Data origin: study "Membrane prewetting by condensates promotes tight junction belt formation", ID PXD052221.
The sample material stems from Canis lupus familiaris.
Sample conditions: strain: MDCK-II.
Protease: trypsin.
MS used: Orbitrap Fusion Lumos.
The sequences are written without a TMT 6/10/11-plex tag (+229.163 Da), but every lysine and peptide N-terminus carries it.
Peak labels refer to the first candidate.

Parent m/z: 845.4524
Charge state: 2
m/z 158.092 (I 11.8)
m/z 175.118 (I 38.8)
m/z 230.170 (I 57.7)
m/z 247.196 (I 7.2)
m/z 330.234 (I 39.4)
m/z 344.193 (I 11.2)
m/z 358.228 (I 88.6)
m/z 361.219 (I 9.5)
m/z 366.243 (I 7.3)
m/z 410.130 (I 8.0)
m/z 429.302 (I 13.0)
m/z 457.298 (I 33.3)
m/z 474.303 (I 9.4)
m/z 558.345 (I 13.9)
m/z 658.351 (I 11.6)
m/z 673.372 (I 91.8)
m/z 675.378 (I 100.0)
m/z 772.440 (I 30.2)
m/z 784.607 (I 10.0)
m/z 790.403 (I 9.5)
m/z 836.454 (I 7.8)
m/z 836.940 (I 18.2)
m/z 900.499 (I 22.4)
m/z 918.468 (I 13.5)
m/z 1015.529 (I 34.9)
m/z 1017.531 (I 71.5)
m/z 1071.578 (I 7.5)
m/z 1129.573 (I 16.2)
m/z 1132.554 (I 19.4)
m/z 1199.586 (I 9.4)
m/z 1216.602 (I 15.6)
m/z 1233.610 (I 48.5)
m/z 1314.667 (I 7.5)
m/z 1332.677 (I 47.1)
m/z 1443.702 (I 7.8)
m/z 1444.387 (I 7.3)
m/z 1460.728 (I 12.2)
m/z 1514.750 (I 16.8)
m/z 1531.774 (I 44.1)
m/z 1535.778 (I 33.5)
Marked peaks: 175.118 -> y1, 361.219 -> y3, 474.303 -> y4, 675.378 -> y6, 790.403 -> y7, 918.468 -> y8, 1017.531 -> y9, 1132.554 -> y10, 1233.610 -> y11, 1332.677 -> y12, 358.228 -> b1, 457.298 -> b2, 558.345 -> b3, 673.372 -> b4, 772.440 -> b5, 900.499 -> b6, 1015.529 -> b7, 1129.573 -> b8, 1216.602 -> b9, 158.092 -> y1-NH3, 344.193 -> y3-NH3, 658.351 -> y6-NH3, 1314.667 -> y12-H2O, 1199.586 -> b9-NH3, 330.234 -> a1, 429.302 -> a2, 836.454 -> precursor-H2O^2, 836.940 -> precursor-NH3^2, 230.170 -> intact tag
Likeliest peptide: QVTDVQDNSISVR - secure
Chemical formula: C67[13C]4H121N20[15N]O26
Theoretical neutral mass: 1688.8896 Da
Bond coverage: 11 of 12
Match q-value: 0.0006
Neutral mass: 1688.890 Da
Specificity: one end was not made by the enzyme
Residues whose order the peaks leave open: S11-V12